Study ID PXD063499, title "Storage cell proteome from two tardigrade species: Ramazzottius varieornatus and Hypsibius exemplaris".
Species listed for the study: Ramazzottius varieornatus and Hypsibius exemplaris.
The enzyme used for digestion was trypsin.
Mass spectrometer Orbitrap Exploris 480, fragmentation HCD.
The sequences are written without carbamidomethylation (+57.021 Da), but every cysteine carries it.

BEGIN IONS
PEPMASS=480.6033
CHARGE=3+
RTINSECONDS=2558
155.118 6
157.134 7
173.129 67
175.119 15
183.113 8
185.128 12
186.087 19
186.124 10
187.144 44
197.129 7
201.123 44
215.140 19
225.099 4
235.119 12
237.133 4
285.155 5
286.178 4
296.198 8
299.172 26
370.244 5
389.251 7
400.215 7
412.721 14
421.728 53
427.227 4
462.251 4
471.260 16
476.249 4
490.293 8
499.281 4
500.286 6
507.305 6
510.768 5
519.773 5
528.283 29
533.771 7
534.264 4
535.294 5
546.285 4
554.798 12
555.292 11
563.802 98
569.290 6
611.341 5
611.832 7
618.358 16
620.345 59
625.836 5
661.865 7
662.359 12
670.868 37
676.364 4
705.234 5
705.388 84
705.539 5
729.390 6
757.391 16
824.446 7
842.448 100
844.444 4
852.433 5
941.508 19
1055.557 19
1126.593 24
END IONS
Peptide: VTIANVHSQTTLR [very strong, 99%]
Elemental formula: C61H106N20O20
Share of listed intensity explained: 87%
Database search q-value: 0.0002
Residues whose order the peaks leave open: T11-L12
Peak assignments: y7 at 842.448; y10++ at 563.802; y6 at 705.388; a2 at 173.129; y11++ at 620.345; y7++ at 421.728; int. TI-CO at 187.144; b2 at 201.123; y12++ at 670.868; y9++ at 528.283; int. IAN at 299.172; y10 at 1126.593; y8 at 941.508; y9 at 1055.557; int. TI at 215.140; int. AN at 186.087; y8++ at 471.260; y5 at 618.358; y1 at 175.119; y7-H2O++ at 412.721; int. IA at 185.128; y10-H2O++ at 554.798; y12-NH3++ at 662.359; y10-NH3++ at 555.292; y3-H2O++ at 186.124; b2-H2O at 183.113; b3-H2O at 296.198; y4 at 490.293; int. TI-H2O at 197.129; y12-H2O++ at 661.865; y3 at 389.251; y11-NH3++ at 611.832; int. IA-CO at 157.134; int. ANV at 285.155; y11-H2O++ at 611.341; y9-NH3++ at 519.773; int. TIA at 286.178; int. VH at 237.133; int. HS at 225.099